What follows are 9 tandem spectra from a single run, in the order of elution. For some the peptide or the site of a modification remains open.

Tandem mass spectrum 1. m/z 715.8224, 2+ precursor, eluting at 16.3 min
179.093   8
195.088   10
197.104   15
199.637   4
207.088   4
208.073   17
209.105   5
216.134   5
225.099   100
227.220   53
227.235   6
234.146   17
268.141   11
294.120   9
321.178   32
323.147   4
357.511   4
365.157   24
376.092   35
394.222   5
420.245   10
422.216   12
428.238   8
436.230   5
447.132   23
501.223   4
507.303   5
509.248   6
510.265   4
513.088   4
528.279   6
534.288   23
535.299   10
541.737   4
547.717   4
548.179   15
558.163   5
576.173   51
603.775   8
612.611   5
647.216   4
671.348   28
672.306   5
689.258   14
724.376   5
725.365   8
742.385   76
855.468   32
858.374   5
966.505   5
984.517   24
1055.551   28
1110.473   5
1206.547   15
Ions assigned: 197.104 [a2], 207.088 [b2-H2O], 209.105 [internal AH], 216.134 [y2-H2O], 225.099 [b2], 234.146 [y2], 321.178 [y3], 323.147 [internal AHN], 376.092 [b3], 420.245 [y4], 422.216 [internal AHNV], 428.238 [y8++], 436.230 [internal IAHN], 447.132 [b4], 528.279 [y10++], 534.288 [y5], 548.179 [a5], 558.163 [b5-H2O], 576.173 [b5], 603.775 [y11++], 671.348 [y6], 672.306 [y12++], 689.258 [b6], 724.376 [y7-H2O], 725.365 [y7-NH3], 742.385 [y7], 855.468 [y8], 966.505 [y9-H2O], 984.517 [y9], 1055.551 [y10], 1110.473 [b10], 1206.547 [y11]
Possible identities:
#1 SHC[+47.9847]AEIAHNVSSK, probability 40%

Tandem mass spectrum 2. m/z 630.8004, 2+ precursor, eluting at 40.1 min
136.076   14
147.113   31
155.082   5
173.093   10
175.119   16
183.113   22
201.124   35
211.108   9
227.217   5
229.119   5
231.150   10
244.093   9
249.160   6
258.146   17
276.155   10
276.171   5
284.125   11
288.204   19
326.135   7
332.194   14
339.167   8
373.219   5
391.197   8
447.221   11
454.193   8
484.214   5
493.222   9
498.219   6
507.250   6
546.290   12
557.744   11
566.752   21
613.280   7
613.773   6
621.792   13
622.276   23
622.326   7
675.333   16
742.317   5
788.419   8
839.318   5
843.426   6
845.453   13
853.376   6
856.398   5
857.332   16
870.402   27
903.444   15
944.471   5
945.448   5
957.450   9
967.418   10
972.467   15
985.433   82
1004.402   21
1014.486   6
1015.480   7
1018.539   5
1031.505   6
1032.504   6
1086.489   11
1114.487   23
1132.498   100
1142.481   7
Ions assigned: 147.113 [y1], 244.093 [internal DQ], 258.146 [y2-H2O], 276.155 [y2], 276.171 [b2], 391.197 [b3], 484.214 [b8-H2O++], 493.222 [b8++], 498.219 [y4], 557.744 [b9++], 566.752 [y9++], 621.792 [prec-H2O++], 853.376 [y7-NH3], 870.402 [y7], 957.450 [a8], 985.433 [b8], 1086.489 [a9], 1114.487 [b9], 1132.498 [y9]
Possible identities:
#1 KFDQMLAEEK, carrying a sodium ion in place of a proton (+21.982 Da) at an undetermined site, probability 90%

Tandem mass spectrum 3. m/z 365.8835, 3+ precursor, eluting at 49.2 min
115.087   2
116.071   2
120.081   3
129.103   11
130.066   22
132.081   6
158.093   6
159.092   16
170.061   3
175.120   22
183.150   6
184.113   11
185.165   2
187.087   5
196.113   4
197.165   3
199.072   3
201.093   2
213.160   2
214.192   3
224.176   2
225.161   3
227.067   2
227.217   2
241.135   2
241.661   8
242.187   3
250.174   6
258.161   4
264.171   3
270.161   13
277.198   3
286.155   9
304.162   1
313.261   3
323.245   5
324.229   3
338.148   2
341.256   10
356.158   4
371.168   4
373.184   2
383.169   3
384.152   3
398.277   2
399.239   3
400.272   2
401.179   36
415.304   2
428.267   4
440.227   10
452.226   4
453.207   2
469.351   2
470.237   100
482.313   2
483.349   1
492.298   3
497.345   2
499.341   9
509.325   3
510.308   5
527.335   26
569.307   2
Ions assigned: 158.093 [y1-NH3], 159.092 [imm(W)], 175.120 [y1], 185.165 [internal LV-CO], 199.072 [internal S[Dehydrated]E], 213.160 [internal LV], 214.192 [a2], 224.176 [b2-H2O], 225.161 [b2-NH3], 242.187 [b2], 264.171 [b4++], 286.155 [y2-H2O], 304.162 [y2], 313.261 [a3], 323.245 [b3-H2O], 324.229 [b3-NH3], 341.256 [b3], 356.158 [y3-NH3], 373.184 [y3], 399.239 [internal LVW], 452.226 [y4-H2O], 453.207 [y4-NH3], 470.237 [y4], 499.341 [a4], 509.325 [b4-H2O], 510.308 [b4-NH3], 527.335 [b4], 569.307 [y5]
Possible identities:
#1 KLVWVPS[Dehydrated]ER, probability 70%
#2 KLVWVPSE[Dehydrated]R, probability 15%
The peaks do not settle the modification site.

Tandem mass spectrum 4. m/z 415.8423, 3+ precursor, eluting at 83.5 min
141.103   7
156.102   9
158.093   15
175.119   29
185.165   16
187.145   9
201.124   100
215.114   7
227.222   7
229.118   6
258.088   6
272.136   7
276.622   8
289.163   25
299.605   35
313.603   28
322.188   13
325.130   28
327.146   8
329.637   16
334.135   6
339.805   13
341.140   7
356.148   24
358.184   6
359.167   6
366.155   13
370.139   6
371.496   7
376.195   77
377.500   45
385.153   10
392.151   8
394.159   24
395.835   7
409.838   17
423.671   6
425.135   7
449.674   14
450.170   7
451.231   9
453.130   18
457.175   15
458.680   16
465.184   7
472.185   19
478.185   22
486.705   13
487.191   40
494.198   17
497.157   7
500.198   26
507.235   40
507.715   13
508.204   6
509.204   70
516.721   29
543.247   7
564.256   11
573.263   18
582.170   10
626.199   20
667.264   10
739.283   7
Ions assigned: 158.093 [y1-NH3], 175.119 [y1], 201.124 [a2], 215.114 [y2-NH3], 229.118 [b2], 272.136 [y3-NH3], 289.163 [y3], 339.805 [y9+++], 358.184 [y4-H2O], 359.167 [y4-NH3], 376.195 [y4], 377.500 [y10+++], 385.153 [y7-H2O++], 394.159 [y7++], 409.838 [prec-H2O+++], 449.674 [y8-H2O++], 450.170 [y8-NH3++], 458.680 [y8++], 500.198 [y9-H2O++], 507.235 [y5], 509.204 [y9++], 626.199 [b5], 739.283 [b6]
Possible identities:
#1 DITEEIMSGGR with a calcium ion in place of two protons (+37.947 Da); the site is not settled, probability 90%

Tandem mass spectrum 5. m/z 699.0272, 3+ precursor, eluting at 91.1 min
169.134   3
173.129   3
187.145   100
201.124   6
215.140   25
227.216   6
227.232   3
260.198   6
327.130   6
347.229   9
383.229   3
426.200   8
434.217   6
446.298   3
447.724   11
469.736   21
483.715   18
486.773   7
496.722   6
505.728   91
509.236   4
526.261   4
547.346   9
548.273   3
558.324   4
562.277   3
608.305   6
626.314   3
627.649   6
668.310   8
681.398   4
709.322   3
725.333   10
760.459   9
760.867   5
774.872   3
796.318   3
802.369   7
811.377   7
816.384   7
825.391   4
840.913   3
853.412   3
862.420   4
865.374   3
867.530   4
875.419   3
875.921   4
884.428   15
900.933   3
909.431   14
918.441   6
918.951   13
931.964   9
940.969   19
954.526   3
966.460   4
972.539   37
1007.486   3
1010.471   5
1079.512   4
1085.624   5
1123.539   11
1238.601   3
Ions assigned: 173.129 [internal LS-CO], 187.145 [a2], 201.124 [internal LS], 215.140 [b2], 260.198 [y2], 327.130 [internal PDN], 347.229 [y3], 426.200 [internal PDNV], 446.298 [y4], 486.773 [y9++], 547.346 [y5], 626.314 [internal PDNVTV], 627.649 [y17+++], 760.459 [y7], 840.913 [y15++], 875.419 [y16-H2O++], 875.921 [y16-NH3++], 884.428 [y16++], 931.964 [y17-H2O++], 940.969 [y17++], 954.526 [y9-H2O], 972.539 [y9], 1085.624 [y10], 1123.539 [b10], 1238.601 [y11]
Possible identities:
#1 TILSNQTVDIPDNVTVSLK with a calcium ion in place of two protons (+37.947 Da); the site is not settled, probability 90%
From protein: Large ribosomal subunit protein uL6 (rpl9, Q6DRM3)

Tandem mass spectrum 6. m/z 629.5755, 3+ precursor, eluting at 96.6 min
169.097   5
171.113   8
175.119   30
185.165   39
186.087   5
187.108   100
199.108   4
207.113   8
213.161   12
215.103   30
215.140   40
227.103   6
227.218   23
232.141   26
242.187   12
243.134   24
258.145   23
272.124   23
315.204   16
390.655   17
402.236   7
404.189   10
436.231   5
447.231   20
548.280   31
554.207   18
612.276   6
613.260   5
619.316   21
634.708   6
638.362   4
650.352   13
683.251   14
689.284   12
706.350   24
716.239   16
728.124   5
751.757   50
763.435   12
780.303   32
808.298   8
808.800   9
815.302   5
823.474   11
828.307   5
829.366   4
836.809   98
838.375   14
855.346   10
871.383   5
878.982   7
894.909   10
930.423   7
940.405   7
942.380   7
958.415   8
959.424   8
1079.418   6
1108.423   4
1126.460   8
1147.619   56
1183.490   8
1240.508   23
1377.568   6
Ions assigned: 171.113 [internal GL], 175.119 [y1], 187.108 [a2], 199.108 [internal PE-CO], 215.103 [b2], 227.103 [internal PE], 272.124 [b3], 390.655 [y6++], 554.207 [y4], 619.316 [b6], 634.708 [y10++], 683.251 [y5], 716.239 [y11++], 751.757 [y12++], 780.303 [y6], 808.298 [y13++], 808.800 [y13++ 13C], 836.809 [y14++], 871.383 [b8], 930.423 [a9], 940.405 [b9-H2O], 958.415 [b9], 959.424 [b9 13C]
Possible identities:
#1 DVGLAYTESC[Methylthio]PEC[Methylthio]TER, carrying a sodium ion in place of a proton (+21.982 Da) at an undetermined site, probability 40%

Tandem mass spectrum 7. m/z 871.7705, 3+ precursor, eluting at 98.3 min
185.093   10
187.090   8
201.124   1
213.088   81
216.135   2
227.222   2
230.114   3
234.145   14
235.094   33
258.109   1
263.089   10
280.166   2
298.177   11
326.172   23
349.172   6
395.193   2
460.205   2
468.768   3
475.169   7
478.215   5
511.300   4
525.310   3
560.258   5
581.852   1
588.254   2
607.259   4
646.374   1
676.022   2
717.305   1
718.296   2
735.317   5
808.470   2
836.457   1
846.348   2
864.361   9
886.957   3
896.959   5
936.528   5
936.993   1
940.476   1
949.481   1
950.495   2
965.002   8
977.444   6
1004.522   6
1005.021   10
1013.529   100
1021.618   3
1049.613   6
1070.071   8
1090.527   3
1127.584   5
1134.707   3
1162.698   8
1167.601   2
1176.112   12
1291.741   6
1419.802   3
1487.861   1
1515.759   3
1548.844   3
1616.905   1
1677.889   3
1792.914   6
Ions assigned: 185.093 [internal PS], 201.124 [internal VT], 213.088 [internal PD], 216.135 [y2-H2O], 230.114 [internal EQ-CO], 234.145 [y2], 235.094 [a2], 258.109 [internal EQ], 263.089 [b2], 280.166 [internal PSL-H2O], 298.177 [internal PSL], 326.172 [internal LPD], 349.172 [y3], 460.205 [y4-H2O], 475.169 [b4], 478.215 [y4], 511.300 [internal PGVTR], 560.258 [a5], 588.254 [b5], 607.259 [y5], 717.305 [y6-H2O], 718.296 [y6-NH3], 735.317 [y6], 846.348 [y7-H2O], 864.361 [y7], 886.957 [y15++], 965.002 [y17++], 977.444 [y8], 1004.522 [y18-H2O++], 1005.021 [y18-NH3++], 1013.529 [y18++], 1070.071 [y19++], 1090.527 [y9], 1127.584 [y20++], 1167.601 [y21-NH3++], 1176.112 [y21++], 1515.759 [y13]
Possible identities:
#1 C[+45.9877]LPDIPGVTRPSLQIIEQEEDSK, probability 90%
From protein: Eukaryotic translation initiation factor 4E-binding protein 3 (eif4ebp3, Q5U3D2)

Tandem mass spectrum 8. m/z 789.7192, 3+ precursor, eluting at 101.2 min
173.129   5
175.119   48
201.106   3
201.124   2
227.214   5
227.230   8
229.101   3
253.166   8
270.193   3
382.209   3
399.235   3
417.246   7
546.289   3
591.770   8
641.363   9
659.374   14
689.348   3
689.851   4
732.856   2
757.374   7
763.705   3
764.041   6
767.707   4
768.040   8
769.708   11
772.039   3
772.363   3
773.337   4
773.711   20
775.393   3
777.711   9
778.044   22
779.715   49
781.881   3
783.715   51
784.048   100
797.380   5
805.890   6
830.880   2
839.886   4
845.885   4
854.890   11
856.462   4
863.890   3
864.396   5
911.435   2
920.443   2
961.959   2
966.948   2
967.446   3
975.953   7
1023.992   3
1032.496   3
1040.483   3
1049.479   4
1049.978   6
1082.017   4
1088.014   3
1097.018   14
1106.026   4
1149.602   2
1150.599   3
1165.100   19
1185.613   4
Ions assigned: none
Possible identities: none found

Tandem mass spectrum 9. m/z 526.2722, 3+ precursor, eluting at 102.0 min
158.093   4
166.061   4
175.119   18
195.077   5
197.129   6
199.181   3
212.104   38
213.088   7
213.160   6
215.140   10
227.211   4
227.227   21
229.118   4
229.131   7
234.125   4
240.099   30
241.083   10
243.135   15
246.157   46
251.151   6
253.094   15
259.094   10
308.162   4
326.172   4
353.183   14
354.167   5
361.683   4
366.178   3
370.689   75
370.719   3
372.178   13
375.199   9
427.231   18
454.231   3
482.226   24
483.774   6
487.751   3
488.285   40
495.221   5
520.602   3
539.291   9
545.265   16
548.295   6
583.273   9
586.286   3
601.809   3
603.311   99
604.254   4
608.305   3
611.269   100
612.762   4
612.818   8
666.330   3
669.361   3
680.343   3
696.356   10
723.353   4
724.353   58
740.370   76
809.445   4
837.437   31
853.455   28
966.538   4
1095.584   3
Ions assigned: 158.093 [y1-NH3], 175.119 [y1], 212.104 [a2], 215.140 [internal LE-CO], 229.118 [internal DL], 229.131 [y2-NH3], 240.099 [b2], 241.083 [internal EE-H2O], 243.135 [internal LE], 246.157 [y2], 251.151 [internal LH], 253.094 [internal HD], 259.094 [internal EE], 353.183 [b3], 354.167 [internal E[Dehydrated]LE], 361.683 [y6-H2O++], 366.178 [internal LHD], 370.689 [y6++], 372.178 [internal LEE], 375.199 [y3], 427.231 [y7++], 454.231 [a4], 482.226 [b4], 483.774 [y8++], 487.751 [b8++], 488.285 [y4], 495.221 [internal HDLE], 539.291 [y9-H2O++], 545.265 [b9++], 548.295 [y9++], 583.273 [a5], 586.286 [y5-NH3], 601.809 [b10++], 603.311 [y5], 611.269 [b5], 612.818 [y10++], 666.330 [b11++], 669.361 [y11++], 696.356 [a6], 724.353 [b6], 740.370 [y6], 809.445 [a7], 837.437 [b7], 853.455 [y7], 966.538 [y8], 1095.584 [y9]
Possible identities:
#1 QE[Dehydrated]LEEILHDLEAR, probability 50%
#2 QELE[Dehydrated]EILHDLEAR, probability 35%
#3 QELEE[Dehydrated]ILHDLEAR, probability 5%
The peaks do not settle the modification site.
From protein: Myosin-9 isoform X1 (myh9b, A0AC58J082)

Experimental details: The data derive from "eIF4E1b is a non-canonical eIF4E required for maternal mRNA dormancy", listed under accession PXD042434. The sample derives from Danio rerio. The proteins had been digested by trypsin. The fragmentation method was HCD.